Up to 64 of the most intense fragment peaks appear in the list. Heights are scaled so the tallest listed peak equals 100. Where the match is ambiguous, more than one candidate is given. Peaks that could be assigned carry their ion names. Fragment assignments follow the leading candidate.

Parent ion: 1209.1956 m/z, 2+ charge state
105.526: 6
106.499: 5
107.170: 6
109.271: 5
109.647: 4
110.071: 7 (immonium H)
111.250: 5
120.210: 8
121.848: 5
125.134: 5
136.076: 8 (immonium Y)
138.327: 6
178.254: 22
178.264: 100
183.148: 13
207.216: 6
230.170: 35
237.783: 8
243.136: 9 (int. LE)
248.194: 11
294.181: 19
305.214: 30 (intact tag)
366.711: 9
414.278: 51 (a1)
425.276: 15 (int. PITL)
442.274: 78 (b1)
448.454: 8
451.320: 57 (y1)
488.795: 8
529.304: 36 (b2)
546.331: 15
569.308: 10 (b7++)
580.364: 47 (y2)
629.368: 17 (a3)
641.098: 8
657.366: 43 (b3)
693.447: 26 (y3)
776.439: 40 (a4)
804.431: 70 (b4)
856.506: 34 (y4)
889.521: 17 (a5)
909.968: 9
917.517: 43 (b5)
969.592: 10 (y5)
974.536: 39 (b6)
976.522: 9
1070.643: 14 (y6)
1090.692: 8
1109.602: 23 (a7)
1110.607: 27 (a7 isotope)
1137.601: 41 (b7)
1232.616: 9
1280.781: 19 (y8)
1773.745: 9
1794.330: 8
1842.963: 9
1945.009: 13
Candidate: (tmtpro)-HSQFIGYPITLYLEK(tmtpro) - confident
Modified residues: a TMTpro tag on the N-terminus and a TMTpro tag on K15
Matched intensity: 67%
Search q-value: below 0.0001
Organism: Mus musculus
Neutral mass: 2416.377 Da
Order taken from the database: P8-I9

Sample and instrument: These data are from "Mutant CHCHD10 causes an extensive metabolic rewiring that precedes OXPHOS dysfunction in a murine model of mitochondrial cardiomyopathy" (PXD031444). Taxon: Mus musculus. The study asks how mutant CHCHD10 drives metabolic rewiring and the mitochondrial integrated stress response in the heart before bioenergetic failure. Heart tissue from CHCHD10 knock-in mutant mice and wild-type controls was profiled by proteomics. Conditions of this sample: material: heart. Digest: trypsin. Instrument and fragmentation method: Orbitrap Fusion Lumos, HCD.